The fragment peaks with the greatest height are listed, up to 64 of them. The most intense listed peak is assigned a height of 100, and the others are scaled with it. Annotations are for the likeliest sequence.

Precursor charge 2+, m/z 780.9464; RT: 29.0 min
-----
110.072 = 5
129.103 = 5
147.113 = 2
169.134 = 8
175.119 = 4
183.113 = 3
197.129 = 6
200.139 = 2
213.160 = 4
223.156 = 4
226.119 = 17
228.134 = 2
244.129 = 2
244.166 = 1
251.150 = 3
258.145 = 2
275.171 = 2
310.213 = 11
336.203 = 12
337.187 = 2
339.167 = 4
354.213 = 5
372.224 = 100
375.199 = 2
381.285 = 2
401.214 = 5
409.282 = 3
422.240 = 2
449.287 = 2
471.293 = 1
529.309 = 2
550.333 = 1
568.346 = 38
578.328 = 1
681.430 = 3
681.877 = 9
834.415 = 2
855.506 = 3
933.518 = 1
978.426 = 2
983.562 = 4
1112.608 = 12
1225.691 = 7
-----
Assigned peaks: y1+ +R at 175.12; y3+ +PE at 401.21; y4+ +K at 529.31; y8+ at 855.51; y9+ +Q at 983.56; y10+ +E at 1112.61; y11+ +I at 1225.69; y12++ +H at 681.88; b3+ +VVH at 336.20; b4+ +I at 449.29; b5+ +E at 578.33; b9+ at 933.52; a5+ at 550.33; int GGL at 228.13; H immonium at 110.07
Best candidate: VVHIEQGGLVKPER (confidence 99%)
Theoretical neutral mass: 1559.8784 Da
Precursor error: -0.1 ppm
Cleavages seen: 9 of 13
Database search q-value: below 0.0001
Taxon: Homo sapiens
Observed mass: 1559.878 Da

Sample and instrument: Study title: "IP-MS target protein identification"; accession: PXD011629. Experimental condition: material: SDS-PAGE gel band of immunoprecipitate; treatment: immunoprecipitation with monoclonal antibody; extract: antibody pull-down, in-gel digest. The peptides result from digestion with trypsin. Fragmented by HCD.